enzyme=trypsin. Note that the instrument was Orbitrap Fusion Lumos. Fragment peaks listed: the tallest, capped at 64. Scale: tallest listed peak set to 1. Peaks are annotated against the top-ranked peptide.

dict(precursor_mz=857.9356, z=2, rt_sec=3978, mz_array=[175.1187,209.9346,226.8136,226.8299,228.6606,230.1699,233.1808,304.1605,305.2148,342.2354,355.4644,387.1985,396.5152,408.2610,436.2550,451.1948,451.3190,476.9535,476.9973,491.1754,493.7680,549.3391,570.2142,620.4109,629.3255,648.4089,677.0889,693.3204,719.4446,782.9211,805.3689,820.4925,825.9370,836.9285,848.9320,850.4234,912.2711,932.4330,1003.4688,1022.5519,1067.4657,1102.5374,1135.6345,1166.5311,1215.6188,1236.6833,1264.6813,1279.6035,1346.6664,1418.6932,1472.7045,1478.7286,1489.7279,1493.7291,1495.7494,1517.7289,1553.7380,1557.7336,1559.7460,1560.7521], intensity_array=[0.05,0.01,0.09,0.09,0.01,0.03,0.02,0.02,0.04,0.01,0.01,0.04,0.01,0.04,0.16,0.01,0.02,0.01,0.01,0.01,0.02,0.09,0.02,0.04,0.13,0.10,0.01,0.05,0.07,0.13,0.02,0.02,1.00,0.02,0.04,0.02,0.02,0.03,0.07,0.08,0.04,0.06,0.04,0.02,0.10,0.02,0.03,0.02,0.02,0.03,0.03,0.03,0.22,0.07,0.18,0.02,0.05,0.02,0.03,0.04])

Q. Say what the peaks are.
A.
mz,ion
175.12,y1
304.16,y2
451.19,y3
693.32,y5
1067.47,y9
1166.53,y10
436.26,b1
549.34,b2
648.41,b3
719.44,b4
820.49,b5
1022.55,b7
1135.63,b8
1264.68,b9
387.20,y3-CH4SO
629.33,y5-CH4SO
932.43,y8-CH4SO
1003.47,y9-CH4SO
1102.54,y10-CH4SO
1215.62,y11-CH4SO
408.26,a1
620.41,a3
1236.68,a9
825.94,precursor-CH4SO++
848.93,precursor-H2O++
305.21,cleaved tag

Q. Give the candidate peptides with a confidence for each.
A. {"[TMTpro]-MLVATSDLEM[Oxidation]ER": 0.99}

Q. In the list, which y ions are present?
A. y1, y2, y3, y5, y9 and y10.